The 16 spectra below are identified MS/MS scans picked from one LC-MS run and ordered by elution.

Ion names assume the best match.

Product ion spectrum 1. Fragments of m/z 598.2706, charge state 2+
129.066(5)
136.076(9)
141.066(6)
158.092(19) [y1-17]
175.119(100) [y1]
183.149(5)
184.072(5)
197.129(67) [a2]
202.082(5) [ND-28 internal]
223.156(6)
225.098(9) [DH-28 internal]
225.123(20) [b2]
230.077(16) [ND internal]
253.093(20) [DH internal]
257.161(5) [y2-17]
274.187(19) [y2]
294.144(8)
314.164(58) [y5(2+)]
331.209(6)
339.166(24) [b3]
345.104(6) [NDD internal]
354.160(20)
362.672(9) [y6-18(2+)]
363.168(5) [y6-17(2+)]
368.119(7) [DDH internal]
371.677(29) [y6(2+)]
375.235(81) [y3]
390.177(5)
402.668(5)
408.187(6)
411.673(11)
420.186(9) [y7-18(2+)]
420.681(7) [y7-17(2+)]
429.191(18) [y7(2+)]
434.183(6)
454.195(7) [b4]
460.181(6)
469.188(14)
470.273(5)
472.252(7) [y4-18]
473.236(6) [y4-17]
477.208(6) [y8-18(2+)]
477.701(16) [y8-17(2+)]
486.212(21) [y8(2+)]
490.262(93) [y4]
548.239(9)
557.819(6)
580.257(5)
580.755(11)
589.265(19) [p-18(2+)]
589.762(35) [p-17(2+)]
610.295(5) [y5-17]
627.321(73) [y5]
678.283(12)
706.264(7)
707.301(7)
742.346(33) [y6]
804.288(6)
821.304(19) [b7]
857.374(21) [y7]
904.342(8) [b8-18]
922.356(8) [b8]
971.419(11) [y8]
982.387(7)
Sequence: (-17.03)-QLNDDHDTVR, 99%
Theoretical neutral mass: 1194.5265 Da | Bond coverage: 8 of 9 | Organism: Salpingoeca rosetta

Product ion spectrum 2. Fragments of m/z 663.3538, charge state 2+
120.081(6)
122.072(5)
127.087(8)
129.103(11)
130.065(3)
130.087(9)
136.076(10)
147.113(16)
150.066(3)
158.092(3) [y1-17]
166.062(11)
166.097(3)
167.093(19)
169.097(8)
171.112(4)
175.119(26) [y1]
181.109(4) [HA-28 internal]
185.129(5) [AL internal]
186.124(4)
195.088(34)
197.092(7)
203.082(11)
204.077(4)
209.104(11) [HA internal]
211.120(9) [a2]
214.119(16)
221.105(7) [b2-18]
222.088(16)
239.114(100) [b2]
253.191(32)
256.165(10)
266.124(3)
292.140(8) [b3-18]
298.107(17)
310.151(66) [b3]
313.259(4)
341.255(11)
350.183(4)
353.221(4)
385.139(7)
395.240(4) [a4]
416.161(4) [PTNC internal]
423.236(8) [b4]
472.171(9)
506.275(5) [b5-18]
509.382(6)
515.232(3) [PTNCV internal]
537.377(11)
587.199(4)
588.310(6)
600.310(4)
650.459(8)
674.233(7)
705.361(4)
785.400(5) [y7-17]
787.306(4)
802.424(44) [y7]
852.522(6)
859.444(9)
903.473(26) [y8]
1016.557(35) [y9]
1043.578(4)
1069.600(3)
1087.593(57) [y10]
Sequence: THALTPTNCVLR, 90%
Organism: Salpingoeca rosetta

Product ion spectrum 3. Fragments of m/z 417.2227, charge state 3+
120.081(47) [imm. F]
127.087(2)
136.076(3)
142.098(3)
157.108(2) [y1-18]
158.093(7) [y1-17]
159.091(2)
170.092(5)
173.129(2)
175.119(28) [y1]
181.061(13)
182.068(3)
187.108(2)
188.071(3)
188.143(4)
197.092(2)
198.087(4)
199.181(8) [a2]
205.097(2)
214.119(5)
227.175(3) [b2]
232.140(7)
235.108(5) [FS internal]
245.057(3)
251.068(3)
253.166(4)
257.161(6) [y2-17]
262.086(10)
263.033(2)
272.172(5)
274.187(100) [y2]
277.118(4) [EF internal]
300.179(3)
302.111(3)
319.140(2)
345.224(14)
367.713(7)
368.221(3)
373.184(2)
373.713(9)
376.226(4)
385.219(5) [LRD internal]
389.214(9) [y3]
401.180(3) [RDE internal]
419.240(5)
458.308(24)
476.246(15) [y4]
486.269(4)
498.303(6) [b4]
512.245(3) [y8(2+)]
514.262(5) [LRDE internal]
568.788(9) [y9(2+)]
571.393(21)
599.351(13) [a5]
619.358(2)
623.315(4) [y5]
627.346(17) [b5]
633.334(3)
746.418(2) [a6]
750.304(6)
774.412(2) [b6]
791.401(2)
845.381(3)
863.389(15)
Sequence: LLRDEFSDVR, 99%
Theoretical neutral mass: 1248.6463 Da | Bond coverage: 8 of 9 | Organism: Salpingoeca rosetta

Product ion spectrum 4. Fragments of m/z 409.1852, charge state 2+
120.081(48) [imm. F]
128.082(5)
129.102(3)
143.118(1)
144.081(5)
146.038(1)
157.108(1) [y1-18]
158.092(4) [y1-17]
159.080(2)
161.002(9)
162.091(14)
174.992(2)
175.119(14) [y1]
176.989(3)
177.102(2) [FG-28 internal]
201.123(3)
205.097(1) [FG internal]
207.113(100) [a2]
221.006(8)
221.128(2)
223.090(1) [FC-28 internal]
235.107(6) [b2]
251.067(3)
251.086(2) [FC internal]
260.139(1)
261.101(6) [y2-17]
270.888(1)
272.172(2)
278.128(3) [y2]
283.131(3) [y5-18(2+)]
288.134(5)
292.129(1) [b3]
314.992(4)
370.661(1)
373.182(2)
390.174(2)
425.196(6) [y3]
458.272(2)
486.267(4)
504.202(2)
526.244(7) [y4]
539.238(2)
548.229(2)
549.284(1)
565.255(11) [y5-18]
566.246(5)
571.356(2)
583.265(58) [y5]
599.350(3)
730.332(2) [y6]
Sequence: SFGTFCR, 90%
Organism: Salpingoeca rosetta

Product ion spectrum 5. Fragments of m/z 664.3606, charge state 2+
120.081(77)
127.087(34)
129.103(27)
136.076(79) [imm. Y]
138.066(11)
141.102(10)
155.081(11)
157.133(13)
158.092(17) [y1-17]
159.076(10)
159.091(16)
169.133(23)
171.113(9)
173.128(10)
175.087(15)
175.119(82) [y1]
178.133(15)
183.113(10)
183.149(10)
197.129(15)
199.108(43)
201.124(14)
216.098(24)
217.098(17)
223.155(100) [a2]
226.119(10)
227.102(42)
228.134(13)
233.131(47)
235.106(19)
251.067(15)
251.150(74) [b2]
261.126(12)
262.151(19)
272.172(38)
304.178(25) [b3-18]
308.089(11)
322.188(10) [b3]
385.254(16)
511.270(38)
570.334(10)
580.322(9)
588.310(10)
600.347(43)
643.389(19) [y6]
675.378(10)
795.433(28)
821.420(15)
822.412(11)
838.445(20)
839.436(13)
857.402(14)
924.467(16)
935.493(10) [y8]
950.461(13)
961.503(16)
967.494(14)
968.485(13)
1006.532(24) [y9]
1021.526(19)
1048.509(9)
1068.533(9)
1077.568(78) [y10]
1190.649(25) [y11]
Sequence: HLAAYEGLNALR, 99%
Theoretical neutral mass: 1326.7044 Da | Bond coverage: 6 of 11 | Organism: Salpingoeca rosetta

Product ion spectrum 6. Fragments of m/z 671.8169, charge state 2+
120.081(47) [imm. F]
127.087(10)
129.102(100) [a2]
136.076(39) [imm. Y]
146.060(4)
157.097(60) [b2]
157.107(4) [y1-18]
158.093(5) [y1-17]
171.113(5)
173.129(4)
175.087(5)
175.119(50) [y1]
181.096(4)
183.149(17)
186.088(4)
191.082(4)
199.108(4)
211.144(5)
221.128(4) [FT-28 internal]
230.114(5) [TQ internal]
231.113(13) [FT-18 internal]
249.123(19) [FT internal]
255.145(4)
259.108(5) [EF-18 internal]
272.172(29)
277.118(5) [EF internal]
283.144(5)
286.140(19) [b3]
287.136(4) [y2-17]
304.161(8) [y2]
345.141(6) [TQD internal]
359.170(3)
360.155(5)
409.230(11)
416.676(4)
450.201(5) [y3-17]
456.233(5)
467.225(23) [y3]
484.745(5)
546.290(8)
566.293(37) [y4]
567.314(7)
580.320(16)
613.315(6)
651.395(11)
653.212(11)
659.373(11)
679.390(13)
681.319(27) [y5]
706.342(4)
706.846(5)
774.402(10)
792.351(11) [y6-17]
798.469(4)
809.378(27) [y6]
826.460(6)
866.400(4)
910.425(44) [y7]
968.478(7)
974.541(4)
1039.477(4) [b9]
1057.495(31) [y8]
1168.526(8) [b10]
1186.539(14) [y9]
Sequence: GVEFTQDVYER, 99%
Theoretical neutral mass: 1341.6201 Da | Bond coverage: 9 of 10 | Organism: Salpingoeca rosetta

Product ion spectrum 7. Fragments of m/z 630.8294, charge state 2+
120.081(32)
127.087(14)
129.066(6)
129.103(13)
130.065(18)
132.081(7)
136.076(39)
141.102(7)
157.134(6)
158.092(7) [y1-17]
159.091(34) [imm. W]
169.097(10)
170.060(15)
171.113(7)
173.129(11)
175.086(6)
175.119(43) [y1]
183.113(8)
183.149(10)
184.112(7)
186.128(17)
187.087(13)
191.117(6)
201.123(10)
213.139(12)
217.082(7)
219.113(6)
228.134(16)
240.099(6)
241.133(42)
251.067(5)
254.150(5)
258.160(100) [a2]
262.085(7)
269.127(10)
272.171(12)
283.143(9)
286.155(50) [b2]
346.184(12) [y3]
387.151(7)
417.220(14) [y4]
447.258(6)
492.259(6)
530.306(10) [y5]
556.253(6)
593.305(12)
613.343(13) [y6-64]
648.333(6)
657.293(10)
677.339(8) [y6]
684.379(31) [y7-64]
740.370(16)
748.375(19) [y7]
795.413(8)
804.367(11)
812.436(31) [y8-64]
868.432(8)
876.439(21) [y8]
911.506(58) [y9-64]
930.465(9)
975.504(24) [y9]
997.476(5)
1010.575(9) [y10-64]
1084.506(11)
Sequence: WVVQAM(+15.99)LAGNR, 99%
Theoretical neutral mass: 1259.6445 Da | Bond coverage: 8 of 10 | Organism: Salpingoeca rosetta

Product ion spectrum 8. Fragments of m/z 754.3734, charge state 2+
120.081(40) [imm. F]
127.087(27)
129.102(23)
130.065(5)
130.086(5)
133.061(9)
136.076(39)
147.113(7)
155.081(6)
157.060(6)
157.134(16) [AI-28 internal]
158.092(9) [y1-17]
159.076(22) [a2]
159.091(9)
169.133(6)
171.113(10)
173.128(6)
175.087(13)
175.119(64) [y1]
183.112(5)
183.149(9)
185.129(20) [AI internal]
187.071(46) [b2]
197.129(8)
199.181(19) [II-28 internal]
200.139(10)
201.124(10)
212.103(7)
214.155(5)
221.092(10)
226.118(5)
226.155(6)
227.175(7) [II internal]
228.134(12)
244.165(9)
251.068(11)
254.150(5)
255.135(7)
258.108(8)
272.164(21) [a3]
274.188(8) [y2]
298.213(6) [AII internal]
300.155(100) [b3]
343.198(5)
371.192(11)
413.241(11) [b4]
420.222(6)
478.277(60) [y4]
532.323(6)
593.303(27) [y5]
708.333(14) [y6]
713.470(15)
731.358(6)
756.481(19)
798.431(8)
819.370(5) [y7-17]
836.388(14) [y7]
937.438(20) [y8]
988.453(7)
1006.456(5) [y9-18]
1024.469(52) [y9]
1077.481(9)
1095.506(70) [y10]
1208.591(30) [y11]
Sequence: DAIIASTQDDGFVR, 99%
Theoretical neutral mass: 1506.7314 Da | Bond coverage: 11 of 13 | Organism: Salpingoeca rosetta

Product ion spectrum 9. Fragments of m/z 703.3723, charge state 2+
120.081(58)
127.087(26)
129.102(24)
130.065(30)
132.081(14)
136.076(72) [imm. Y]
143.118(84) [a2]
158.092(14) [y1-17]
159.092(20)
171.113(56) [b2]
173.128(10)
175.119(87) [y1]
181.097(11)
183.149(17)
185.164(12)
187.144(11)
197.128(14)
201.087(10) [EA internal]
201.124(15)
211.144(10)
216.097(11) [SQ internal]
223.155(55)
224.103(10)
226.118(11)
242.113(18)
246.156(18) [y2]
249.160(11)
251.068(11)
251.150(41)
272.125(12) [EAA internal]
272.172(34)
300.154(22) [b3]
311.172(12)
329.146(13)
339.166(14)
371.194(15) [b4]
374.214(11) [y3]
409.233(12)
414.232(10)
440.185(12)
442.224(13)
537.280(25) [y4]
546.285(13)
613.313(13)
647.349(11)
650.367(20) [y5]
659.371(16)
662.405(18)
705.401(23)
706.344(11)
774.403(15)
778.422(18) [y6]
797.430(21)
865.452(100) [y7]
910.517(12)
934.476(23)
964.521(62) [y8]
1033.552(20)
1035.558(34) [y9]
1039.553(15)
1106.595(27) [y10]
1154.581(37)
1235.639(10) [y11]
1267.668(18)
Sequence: GIEAAVSQLYQAR, 99%
Theoretical neutral mass: 1404.7361 Da | Bond coverage: 11 of 12 | Organism: Salpingoeca rosetta

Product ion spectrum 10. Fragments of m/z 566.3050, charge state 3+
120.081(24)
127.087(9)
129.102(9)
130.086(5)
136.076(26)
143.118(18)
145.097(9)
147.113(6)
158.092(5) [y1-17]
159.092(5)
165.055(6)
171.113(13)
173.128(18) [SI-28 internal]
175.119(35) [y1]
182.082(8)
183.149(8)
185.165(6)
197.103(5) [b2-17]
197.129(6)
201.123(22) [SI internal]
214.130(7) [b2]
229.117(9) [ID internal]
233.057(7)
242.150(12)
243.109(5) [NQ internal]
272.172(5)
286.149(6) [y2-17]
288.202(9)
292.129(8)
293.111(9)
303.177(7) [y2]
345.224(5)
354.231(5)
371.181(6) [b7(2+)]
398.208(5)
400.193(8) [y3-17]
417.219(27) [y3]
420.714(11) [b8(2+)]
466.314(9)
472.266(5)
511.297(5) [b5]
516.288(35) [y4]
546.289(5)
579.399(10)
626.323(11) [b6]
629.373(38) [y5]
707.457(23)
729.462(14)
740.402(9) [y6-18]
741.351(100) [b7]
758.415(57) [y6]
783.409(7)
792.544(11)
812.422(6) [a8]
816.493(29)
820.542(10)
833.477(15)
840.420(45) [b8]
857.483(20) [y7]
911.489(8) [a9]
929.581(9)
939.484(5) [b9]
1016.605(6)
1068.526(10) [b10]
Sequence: GRPSIDDVVELVNQR, 99%
Theoretical neutral mass: 1695.8904 Da | Bond coverage: 11 of 14 | Organism: Salpingoeca rosetta

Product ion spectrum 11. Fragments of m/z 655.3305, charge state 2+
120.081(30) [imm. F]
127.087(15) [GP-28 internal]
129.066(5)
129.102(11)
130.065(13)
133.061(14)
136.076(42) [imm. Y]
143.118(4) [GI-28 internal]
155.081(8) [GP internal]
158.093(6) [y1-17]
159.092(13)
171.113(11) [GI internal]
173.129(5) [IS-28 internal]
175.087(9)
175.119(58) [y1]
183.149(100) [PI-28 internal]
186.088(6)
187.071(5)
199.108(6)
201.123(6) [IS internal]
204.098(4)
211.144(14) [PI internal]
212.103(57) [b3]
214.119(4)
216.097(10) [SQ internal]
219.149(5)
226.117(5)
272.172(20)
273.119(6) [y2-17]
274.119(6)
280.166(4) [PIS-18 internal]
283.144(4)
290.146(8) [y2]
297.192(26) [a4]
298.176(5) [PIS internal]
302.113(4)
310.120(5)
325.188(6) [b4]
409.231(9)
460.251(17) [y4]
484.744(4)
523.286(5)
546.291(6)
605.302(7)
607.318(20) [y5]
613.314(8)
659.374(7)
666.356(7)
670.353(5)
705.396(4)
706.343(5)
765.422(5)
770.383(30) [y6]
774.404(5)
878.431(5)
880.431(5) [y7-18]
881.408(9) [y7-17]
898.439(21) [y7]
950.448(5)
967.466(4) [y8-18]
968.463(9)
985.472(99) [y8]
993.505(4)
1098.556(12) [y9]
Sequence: GGPISQYFGIDR, 99%
Theoretical neutral mass: 1308.6463 Da | Bond coverage: 8 of 11 | Organism: Salpingoeca rosetta

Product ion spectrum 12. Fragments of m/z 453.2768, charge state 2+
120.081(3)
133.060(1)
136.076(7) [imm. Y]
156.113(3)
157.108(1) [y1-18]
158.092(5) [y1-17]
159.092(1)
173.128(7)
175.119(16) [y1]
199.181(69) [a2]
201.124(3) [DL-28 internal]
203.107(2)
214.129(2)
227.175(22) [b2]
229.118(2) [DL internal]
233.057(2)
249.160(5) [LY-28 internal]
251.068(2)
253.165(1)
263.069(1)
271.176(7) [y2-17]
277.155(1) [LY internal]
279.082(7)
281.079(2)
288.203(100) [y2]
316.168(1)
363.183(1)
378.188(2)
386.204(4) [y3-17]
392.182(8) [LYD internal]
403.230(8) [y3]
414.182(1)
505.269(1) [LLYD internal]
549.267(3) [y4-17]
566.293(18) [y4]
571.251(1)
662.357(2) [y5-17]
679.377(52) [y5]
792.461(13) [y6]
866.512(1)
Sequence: LLLYDLR, 99%
Theoretical neutral mass: 904.5382 Da | Bond coverage: 6 of 6 | Organism: Salpingoeca rosetta

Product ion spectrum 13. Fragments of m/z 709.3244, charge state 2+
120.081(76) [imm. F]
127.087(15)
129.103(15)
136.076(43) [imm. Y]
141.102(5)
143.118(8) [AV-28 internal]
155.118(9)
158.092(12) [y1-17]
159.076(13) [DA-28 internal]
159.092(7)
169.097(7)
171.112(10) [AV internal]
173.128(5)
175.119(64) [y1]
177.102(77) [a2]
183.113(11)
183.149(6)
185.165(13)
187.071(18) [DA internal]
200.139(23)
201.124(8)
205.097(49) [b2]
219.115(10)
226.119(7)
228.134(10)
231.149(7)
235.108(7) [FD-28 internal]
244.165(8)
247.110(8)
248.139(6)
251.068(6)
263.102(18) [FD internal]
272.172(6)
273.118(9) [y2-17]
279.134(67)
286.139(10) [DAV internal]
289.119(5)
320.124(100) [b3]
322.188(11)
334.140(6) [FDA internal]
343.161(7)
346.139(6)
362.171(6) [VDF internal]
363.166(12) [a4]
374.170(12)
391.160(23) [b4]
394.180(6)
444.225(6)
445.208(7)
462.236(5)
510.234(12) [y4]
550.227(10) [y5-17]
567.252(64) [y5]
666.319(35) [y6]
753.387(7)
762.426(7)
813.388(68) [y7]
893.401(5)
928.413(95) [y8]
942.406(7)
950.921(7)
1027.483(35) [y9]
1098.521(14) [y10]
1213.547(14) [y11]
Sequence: GFDAVDFVGGYDR, 99%
Theoretical neutral mass: 1416.6310 Da | Bond coverage: 9 of 12 | Organism: Salpingoeca rosetta

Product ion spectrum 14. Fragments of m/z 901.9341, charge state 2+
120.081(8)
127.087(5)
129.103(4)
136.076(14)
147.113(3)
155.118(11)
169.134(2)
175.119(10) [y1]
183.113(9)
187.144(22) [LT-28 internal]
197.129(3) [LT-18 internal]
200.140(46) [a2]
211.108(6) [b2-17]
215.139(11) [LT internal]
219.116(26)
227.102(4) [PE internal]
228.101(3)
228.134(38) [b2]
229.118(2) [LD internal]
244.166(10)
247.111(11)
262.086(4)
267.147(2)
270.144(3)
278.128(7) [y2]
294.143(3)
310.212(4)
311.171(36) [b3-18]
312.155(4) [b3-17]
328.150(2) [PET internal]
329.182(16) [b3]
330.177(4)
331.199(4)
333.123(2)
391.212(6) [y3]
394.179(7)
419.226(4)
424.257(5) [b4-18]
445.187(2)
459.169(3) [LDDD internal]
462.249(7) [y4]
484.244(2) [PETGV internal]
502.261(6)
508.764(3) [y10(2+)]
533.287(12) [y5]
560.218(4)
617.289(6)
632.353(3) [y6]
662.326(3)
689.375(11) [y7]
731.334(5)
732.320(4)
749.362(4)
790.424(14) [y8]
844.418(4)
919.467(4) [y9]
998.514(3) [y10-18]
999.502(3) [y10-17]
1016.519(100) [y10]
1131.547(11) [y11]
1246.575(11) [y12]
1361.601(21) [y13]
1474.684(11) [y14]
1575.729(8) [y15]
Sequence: NLTLDDDPETGVAALCR, 90%
Organism: Salpingoeca rosetta

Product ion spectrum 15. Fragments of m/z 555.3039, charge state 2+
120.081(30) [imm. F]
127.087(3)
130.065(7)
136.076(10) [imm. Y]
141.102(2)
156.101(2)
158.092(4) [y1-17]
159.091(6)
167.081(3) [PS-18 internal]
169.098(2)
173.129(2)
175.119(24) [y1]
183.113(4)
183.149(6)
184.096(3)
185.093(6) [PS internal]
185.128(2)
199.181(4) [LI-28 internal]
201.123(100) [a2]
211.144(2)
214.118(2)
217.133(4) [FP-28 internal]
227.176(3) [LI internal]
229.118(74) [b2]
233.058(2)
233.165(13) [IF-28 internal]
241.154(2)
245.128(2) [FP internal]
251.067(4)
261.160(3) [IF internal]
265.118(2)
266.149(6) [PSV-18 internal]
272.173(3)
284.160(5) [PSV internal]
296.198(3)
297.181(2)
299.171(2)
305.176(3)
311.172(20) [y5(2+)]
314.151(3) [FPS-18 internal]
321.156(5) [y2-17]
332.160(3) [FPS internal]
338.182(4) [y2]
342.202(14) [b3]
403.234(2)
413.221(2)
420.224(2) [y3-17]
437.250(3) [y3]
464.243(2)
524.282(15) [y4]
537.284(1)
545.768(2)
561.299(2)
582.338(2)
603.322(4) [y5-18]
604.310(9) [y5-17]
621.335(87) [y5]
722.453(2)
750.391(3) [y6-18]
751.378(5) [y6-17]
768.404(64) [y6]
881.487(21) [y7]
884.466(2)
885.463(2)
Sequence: DLIFPSVYR, 99%
Theoretical neutral mass: 1108.5917 Da | Bond coverage: 7 of 8 | Organism: Salpingoeca rosetta

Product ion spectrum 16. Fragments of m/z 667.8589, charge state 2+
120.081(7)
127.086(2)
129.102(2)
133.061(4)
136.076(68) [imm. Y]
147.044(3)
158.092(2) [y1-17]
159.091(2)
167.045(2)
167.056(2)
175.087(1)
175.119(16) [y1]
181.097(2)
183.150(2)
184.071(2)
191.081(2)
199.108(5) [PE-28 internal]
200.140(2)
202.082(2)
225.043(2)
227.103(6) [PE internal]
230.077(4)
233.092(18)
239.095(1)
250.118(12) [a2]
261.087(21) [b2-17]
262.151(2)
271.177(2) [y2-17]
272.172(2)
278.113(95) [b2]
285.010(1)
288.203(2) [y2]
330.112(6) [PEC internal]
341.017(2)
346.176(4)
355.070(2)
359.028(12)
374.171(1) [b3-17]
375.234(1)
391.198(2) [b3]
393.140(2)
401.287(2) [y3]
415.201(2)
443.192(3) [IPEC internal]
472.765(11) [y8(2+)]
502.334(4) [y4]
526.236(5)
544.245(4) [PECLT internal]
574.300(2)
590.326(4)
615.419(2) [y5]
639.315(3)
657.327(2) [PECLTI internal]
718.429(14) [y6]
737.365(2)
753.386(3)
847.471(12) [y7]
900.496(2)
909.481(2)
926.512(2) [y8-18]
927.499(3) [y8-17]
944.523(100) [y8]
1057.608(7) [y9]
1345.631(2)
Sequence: YNIPECLTILR, 90%
Organism: Salpingoeca rosetta

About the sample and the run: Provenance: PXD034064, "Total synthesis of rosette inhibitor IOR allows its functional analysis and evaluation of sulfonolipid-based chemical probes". The study examines the function and protein binding partners of the bacterial sulfonolipid IOR-1A, an inhibitor of rosette formation in the choanoflagellate Salpingoeca rosetta. Synthetic photoaffinity IOR probes were applied to live cells or lysates of S. rosetta and of the bacteria Algoriphagus machipongonensis and Echinicola pacifica. After UV crosslinking, probe-bound proteins were enriched and identified by chemical proteomics. Photoaffinity probe (7.5 µM) labelling with UV crosslinking, then click chemistry to biotin-TAMRA. Streptavidin enrichment with on-bead trypsin/Lys-C digestion, or in-gel digestion. Nano-LC on a 50 cm C18 column, DDA on Q Exactive Plus/HF. Proteolytic enzyme: trypsin.